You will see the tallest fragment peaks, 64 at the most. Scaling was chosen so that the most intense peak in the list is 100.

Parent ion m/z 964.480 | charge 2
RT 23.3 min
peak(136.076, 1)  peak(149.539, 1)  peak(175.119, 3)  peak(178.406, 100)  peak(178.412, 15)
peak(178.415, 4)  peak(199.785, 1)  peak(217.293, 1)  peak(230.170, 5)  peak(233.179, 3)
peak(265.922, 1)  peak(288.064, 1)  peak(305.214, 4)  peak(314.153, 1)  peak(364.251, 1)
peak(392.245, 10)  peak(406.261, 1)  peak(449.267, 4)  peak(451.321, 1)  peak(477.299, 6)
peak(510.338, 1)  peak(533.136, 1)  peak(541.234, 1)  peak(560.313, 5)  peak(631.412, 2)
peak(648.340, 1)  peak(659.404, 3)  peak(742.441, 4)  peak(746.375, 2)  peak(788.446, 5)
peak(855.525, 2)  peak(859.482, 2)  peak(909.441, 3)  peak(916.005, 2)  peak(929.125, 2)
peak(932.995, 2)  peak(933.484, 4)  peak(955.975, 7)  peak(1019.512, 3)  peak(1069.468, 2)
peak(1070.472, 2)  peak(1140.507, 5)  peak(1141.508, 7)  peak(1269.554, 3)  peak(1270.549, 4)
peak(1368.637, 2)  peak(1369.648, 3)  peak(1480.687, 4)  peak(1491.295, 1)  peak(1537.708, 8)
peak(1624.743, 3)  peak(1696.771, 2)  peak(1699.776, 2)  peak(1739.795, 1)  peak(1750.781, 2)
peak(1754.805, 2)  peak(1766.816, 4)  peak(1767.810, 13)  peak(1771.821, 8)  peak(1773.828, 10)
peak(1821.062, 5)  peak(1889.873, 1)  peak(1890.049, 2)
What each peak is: y1 175.119, y5 560.313, y7 746.375, y8 909.441, y9 1069.468, y10 1140.507, y11 1269.554, b1 392.245, b2 449.267, b4 659.404, b5 788.446, b6 859.482, b7 1019.512, b10 1368.637, a1 364.251, a4 631.412, imm(Y) 136.076, whole tag 305.214, y9 M+1 1070.472
Peptide candidates:
  (+304.21)-SGPLEAC(+57.02)YGELGQSR, probability 99%
Molecular formula: C75[13C]7H131N21[15N]2O28S; Taxon: Homo sapiens; Neutral mass: 1926.945 Da

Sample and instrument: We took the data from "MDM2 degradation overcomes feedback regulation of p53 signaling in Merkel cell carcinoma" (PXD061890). Species sampled: Homo sapiens. Enzyme used for proteolysis: trypsin. Instrument used: Orbitrap Fusion Lumos. Fragmentation used: HCD.